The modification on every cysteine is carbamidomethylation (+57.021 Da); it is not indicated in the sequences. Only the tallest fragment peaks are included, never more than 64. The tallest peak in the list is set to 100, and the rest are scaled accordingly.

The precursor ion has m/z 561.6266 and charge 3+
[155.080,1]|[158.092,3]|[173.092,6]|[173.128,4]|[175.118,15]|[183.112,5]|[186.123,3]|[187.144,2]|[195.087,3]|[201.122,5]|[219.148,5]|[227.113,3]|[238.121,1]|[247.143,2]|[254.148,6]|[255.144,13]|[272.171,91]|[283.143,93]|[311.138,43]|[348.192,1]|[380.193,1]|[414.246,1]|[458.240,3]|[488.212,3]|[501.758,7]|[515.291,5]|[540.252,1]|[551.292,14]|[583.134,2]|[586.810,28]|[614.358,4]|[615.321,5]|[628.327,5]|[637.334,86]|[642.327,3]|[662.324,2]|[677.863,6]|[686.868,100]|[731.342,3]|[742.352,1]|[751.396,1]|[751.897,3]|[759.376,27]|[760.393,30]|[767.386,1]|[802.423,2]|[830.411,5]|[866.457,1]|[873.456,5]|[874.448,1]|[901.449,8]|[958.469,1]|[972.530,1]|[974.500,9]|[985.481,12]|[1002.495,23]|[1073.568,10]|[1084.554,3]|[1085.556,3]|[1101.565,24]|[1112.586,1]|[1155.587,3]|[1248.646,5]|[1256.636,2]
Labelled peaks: PG internal = 155.080; y1-NH3 = 158.092; TA internal = 173.092; VT-CO internal = 173.128; y1 = 175.118; VT-H2O internal = 183.112; VT internal = 201.122; FV-CO internal = 219.148; FV internal = 247.143; y2-NH3 = 255.144; y2 = 272.171; a2 = 283.143; b2 = 311.138; FVT internal = 348.192; y7^2 = 380.193; AVSR internal = 414.246; PGFGE internal = 488.212; y9^2 = 501.758; y10^2 = 551.292; y11^2 = 586.810; y12-H2O^2 = 628.327; y12^2 = 637.334; y6 = 662.324; y13-H2O^2 = 677.863; y13^2 = 686.868; y7-NH3 = 742.352; y14-H2O^2 = 751.396; y7 = 759.376; y9-NH3 = 985.481; y10-NH3 = 1084.554; y10-NH3+i = 1085.556; y11-NH3 = 1155.587; y12-NH3 = 1256.636
Peptide call: YFVTAVSRPGFGEPR
Confidence: 0.99
Alternatives: none found
Elemental formula: C78H115N21O21
Bonds covered: 9 of 14
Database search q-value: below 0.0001
Measured neutral mass: 1681.858 Da
Order not fixed by the main ion series: Y1-F2, S7-R8, G10-E13

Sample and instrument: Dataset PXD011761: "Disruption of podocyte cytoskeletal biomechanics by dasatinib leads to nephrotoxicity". This one is from Mus musculus. Experimental condition: strain: conditionally immortalized mouse podocyte line; material: differentiated podocytes (cultured cells); treatment: dasatinib; dose: 2 µM; time: 1 h treatment; extract: phosphotyrosine immunoprecipitation, in-gel trypsin digest. Digestion: trypsin. Measured on Q Exactive.